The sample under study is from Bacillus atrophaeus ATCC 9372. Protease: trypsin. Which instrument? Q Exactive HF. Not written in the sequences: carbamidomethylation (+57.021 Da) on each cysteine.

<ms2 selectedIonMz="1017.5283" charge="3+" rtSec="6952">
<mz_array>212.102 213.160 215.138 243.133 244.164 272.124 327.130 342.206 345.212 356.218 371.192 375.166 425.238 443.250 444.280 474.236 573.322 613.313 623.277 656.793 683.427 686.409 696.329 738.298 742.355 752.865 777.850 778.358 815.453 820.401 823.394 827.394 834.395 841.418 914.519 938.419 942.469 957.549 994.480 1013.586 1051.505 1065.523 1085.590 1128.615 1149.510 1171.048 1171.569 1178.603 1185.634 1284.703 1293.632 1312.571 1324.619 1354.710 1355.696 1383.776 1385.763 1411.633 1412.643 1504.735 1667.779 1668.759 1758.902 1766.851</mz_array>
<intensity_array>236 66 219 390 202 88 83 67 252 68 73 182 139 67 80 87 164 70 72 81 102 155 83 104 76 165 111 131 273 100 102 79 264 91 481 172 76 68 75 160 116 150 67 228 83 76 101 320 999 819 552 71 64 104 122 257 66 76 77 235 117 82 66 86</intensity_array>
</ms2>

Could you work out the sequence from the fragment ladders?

The precursor at m/z 1017.5283 with charge 3+ has a neutral mass of 3049.563 Da.

The y series goes from the C-terminus, and its starting value is water plus a proton (19.018):
y2 244.164: +225.146 = a gap that may be K + P (this step gives no order)
y3 345.212: +101.048 = T
y4 444.280: +99.068 = V
y5 573.322: +129.042 = E
y6 686.409: +113.087 = L/I
y7 815.453: +129.044 = E
y8 914.519: +99.066 = V
y9 1013.586: +99.067 = V
y10 1128.615: +115.029 = D
y11 1185.634: +57.019 = G
y12 1284.703: +99.069 = V
y13 1383.776: +99.073 = V
Subtract the last y ion from the whole peptide (MH+): 1666.79 = an open gap

b ions, from the N-terminus, starting at a proton (1.007):
b2 243.133: +242.126 = a gap that may be E + L/I, or K + N (this step gives no order)
b3 356.218: +113.085 = L/I
b4 443.250: +87.032 = S
b 994.480: +551.230 = an open gap
b 1065.523: +71.043 = A
b 1178.603: +113.080 = L/I
b 1293.632: +115.029 = D
b 1504.735: +211.103 = a gap that may be N + P (this step gives no order)
b 1667.779: +163.044 = Y
b 1766.851: +99.072 = V

That gives (242.126 Da)LS(551.230 Da)ALD(211.103 Da)YVVGDVVELEVT(225.146 Da); these steps do not settle the rest. I and L are not distinguished.

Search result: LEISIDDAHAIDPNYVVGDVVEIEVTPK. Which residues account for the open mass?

242.126: LE, 242.127 by calculation
551.230: IDDAH, 551.234 by calculation
211.103: PN, 211.096 by calculation
225.146: PK, 225.148 by calculation
Whole peptide: calculated 3049.550 Da, measured 3049.563.

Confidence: 99%
Peaks accounted for: 244.164 -> y2 +PK, 345.212 -> y3 +T, 444.280 -> y4 +V, 573.322 -> y5 +E, 686.409 -> y6 +I, 815.453 -> y7 +E, 914.519 -> y8 +V, 1013.586 -> y9 +V, 1128.615 -> y10 +D, 1185.634 -> y11 +G, 1284.703 -> y12 +V, 1383.776 -> y13 +V, 243.133 -> b2 +LE, 356.218 -> b3 +I, 443.250 -> b4 +S, 994.480 -> b9, 1065.523 -> b10 +A, 1178.603 -> b11 +I, 1293.632 -> b12 +D, 1504.735 -> b14 +PN, 752.865 -> b14++, 1667.779 -> b15 +Y, 834.395 -> b15++, 1766.851 -> b16 +V, 425.238 -> b4-H2O, 215.138 -> a2, 212.102 -> int(PN), 272.124 -> int(VGD), 327.130 -> int(DPN), 371.192 -> int(VVGD), 375.166 -> int(PNY), 474.236 -> int(PNYV)